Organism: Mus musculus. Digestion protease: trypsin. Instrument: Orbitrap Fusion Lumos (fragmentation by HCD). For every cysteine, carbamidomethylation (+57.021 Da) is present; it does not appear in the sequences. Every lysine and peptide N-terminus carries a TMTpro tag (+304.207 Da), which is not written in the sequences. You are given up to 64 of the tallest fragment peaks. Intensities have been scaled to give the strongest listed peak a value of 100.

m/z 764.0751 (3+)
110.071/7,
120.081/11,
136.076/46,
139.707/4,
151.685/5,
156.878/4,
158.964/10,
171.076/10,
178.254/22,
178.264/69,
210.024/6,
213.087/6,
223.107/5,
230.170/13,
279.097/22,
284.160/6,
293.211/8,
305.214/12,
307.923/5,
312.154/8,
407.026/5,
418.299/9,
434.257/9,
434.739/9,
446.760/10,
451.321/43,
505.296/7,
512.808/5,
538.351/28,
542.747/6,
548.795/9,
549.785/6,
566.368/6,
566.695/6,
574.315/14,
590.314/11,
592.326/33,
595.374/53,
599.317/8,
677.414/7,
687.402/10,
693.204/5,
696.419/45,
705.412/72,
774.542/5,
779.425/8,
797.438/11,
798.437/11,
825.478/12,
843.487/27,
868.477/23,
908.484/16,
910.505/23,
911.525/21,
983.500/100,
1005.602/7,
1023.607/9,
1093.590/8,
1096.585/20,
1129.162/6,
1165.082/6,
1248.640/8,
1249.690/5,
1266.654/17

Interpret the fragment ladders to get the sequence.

The precursor, m/z 764.0751 with charge state 3+, has neutral mass 2289.203 Da.

Starting from water plus a proton (19.018), the y series reads from the C-terminus:
y1 451.321: +432.303 = K(+304.21)
y2 538.351: +87.030 = S
y3 595.374: +57.023 = G
y4 696.419: +101.045 = T
y5 843.487: +147.068 = F
y7 1093.590: +250.103 = possibly S + Y
How far from the last y ion to MH+? 1196.62 = a gap, left open

b-ion ladder, read starting at the N-terminus, from a single proton (1.007):
b1 434.257: +433.250 = E with the terminal +304.21
b2 505.296: +71.039 = A
b3 592.326: +87.030 = S
b4 705.412: +113.086 = L/I
b5 868.477: +163.065 = Y
b6 983.500: +115.023 = D
b7 1096.585: +113.085 = L/I

b 1096.585 plus y 1093.590 differs from the neutral mass plus two protons by 101.04 = T

From these steps alone: EASLYDLT<gap 250.103>FTGSK. Each L may be isoleucine.

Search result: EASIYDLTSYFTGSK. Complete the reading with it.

SY accounts for the 250.103 gap (calc. 250.095).
Total: 2289.203 Da calculated, 2289.203 Da from the precursor.

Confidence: confident, 99%
Ions assigned: 451.321 = y1; 538.351 = y2; 595.374 = y3; 696.419 = y4; 843.487 = y5; 1093.590 = y7; 434.257 = b1; 505.296 = b2; 592.326 = b3; 705.412 = b4; 868.477 = b5; 983.500 = b6; 1096.585 = b7; 825.478 = y5-H2O; 574.315 = b3-H2O; 687.402 = b4-H2O; 1266.654 = b9-H2O; 677.414 = a4; 279.097 = YD internal; 120.081 = imm F; 136.076 = imm Y; 305.214 = whole tag